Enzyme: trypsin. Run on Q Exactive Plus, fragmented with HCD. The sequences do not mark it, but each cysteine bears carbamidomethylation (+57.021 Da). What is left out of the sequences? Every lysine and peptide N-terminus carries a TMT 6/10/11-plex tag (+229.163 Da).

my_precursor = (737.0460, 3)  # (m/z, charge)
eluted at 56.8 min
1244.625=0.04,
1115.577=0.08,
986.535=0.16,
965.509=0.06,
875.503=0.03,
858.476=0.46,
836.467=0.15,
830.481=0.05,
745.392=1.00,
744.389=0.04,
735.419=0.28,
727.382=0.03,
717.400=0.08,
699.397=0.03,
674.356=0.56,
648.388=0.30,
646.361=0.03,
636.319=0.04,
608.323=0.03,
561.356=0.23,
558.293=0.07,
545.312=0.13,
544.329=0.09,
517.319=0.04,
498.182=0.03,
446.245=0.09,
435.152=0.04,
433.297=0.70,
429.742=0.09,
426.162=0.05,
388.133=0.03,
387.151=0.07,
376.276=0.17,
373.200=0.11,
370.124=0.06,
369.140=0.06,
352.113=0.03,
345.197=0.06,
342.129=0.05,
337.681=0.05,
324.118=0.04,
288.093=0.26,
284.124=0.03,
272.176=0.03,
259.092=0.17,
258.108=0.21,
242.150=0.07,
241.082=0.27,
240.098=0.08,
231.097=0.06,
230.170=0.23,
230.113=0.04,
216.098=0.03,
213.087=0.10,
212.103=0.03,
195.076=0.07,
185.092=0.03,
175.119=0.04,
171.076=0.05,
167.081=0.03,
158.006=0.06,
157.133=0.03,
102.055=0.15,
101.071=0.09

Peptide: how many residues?
Its length is 16 residues.

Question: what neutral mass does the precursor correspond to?
2208.116 Da, i.e. (m/z − 1.00728) × 3.

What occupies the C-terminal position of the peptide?
K (lysine).

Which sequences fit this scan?
- DTVEAIQEEETSSQGK (99%)

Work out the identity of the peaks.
{"b5": 745.392, "y2": 433.297, "b4": 674.356, "b6": 858.476, "y4": 648.388, "y5": 735.419, "int(EE-H2O)": 241.082, "intact tag": 230.170, "y3": 561.356, "int(QE)": 258.108, "y1": 376.276, "int(EE)": 259.092, "b7": 986.535, "imm. E": 102.055, "y6": 836.467, "b3": 545.312, "int(ET-H2O)": 213.087, "imm. Q": 101.071, "b2": 446.245, "y3-NH3": 544.329, "int(QE-H2O)": 240.098, "a5": 717.400, "b8": 1115.577, "int(QEE)": 387.151, "int(IQ)": 242.150, "int(ET)": 231.097, "int(QEE-H2O)": 369.140, "int(EEE-H2O)": 370.124, "y7": 965.509, "b1": 345.197, "a6": 830.481, "int(QE-CO)": 230.113, "b9": 1244.625, "a3": 517.319, "a4": 646.361, "int(SQ)": 216.098, "b5-H2O": 727.382, "int(EEE)": 388.133}

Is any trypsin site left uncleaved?
It has none.

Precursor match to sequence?
theoretical_mz=737.0461; error=-0.1 ppm.